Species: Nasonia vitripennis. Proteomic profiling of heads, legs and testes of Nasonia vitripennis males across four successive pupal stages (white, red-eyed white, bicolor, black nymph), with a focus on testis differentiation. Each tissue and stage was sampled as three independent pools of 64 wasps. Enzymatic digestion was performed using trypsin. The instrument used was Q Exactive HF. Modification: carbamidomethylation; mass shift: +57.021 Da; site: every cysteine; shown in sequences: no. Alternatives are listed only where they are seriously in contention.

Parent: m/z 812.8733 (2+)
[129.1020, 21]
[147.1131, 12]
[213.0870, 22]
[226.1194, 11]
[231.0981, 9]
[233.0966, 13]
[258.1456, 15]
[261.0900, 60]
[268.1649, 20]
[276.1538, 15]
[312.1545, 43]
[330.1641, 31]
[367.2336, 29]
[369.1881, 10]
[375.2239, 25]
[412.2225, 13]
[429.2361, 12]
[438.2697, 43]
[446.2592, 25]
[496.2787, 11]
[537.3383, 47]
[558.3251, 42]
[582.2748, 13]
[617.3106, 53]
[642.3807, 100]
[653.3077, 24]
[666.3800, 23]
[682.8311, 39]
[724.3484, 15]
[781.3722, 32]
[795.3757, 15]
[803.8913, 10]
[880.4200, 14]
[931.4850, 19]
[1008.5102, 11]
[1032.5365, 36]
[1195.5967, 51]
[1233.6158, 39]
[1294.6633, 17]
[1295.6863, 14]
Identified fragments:
129.1020 → y1-H2O
147.1131 → y1
233.0966 → a2
258.1456 → y2-H2O
261.0900 → b2
276.1538 → y2
617.3106 → y10^2+
682.8311 → y11^2+
1008.5102 → y8
1233.6158 → y10
Peptide call: MEMPQKDEMTKEK
Conf.: almost certain
Mods: none | Chemical formula: C66H113N17O24S3 | Intensity explained: 26% | Bonds covered: 5 of 12 | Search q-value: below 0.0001 | Protein match: Uncharacterized protein (A0A7M7IMA8) | Protein positions: 441-453 | Species: Nasonia vitripennis | Precursor neutral mass: 1623.732 Da